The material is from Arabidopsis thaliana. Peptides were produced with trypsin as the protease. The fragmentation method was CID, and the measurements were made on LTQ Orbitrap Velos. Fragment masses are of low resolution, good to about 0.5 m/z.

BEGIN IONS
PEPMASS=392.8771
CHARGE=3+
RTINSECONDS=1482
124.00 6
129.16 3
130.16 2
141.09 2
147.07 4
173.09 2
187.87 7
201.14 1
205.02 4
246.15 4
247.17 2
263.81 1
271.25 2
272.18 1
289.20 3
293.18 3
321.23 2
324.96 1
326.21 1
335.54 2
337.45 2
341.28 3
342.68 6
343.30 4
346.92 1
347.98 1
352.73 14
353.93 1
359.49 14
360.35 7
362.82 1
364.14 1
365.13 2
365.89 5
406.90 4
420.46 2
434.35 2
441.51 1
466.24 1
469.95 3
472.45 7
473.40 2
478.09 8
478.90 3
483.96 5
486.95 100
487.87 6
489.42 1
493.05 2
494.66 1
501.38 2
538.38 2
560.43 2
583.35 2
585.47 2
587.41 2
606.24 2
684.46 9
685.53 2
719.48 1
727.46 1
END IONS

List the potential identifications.
GM(+15.99)C(+57.02)KPDLLVK
Probability correct: 99%
Other candidates: none in contention

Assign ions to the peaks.
147.07 = y1 +K; 246.15 = y2 +V; 359.49 = y3 +L; 472.45 = y4 +L; 684.46 = y6 +PD; 342.68 = y6 2+; 406.90 = y7 2+ +K; 486.95 = y8 2+ +C(+57.02); 205.02 = b2 +GM(+15.99); 341.28 = y3-H2O; 473.40 = y4 13C; 685.53 = y6 13C

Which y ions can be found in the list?
y1, y2, y3, y4, y6, y7 and y8.

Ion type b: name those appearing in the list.
b2.

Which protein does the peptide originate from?
GTD-binding domain-containing protein (At2g24140, A0A1P8AZT2), residues 214 to 223.

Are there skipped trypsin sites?
The peptide contains none.